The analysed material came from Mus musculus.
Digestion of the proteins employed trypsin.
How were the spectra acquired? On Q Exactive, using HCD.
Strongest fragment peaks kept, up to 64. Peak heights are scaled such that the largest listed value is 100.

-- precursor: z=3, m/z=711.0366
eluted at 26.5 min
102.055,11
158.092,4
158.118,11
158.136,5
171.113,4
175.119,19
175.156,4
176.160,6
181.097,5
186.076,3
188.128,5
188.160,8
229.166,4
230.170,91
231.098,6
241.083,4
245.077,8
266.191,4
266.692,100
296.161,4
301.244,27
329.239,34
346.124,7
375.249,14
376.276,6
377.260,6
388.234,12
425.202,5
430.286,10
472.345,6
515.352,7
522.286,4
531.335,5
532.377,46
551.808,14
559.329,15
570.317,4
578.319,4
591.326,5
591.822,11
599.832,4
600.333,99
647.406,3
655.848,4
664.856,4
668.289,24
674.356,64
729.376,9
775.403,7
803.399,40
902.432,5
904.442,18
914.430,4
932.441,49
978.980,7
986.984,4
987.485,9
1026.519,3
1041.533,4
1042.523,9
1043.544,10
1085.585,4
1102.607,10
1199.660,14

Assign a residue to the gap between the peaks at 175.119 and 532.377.
A difference of 357.258 is observed; it matches lysine (K) with a TMT 6/10/11-plex tag, residue mass 357.258.

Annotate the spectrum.
102.055 Imm-E, 158.092 y(1)-NH3, 175.119 y(1), 230.170 intact tag, 231.098 internal-TE, 245.077 internal-ED, 266.692 y(2)²⁺, 296.161 internal-PPT, 301.244 a(1), 329.239 b(1), 346.124 internal-TED, 388.234 y(4)²⁺, 425.202 internal-EPPT, 430.286 b(2), 515.352 y(2)-NH3, 531.335 a(3), 532.377 y(2), 551.808 y(7)²⁺, 559.329 b(3), 591.326 y(8)-H2O²⁺, 591.822 y(8)-NH3²⁺, 600.333 y(8)²⁺, 647.406 y(3), 655.848 y(9)-H2O²⁺, 664.856 y(9)²⁺, 668.289 internal-PPTEQD, 674.356 b(4), 729.376 y(10)²⁺, 775.403 a(5), 803.399 b(5), 904.442 a(6), 914.430 b(6)-H2O, 932.441 b(6), 1085.585 y(7)-NH3, 1102.607 y(7), 1199.660 y(8)

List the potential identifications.
(tmt)-VTEDEEPPTEQDK(tmt)R
ID confidence: 0.99

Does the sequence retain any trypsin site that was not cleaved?
1 left uncut: after K13.

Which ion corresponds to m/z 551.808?
At m/z 551.808: y(7)²⁺, corresponding to the last 7 residues (PTEQDKR), charge 2+.

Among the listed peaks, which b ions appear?
b1, b2, b3, b4, b5 and b6.

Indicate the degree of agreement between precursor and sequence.
The m/z should be 711.0355 in theory, so the error is +1.6 ppm.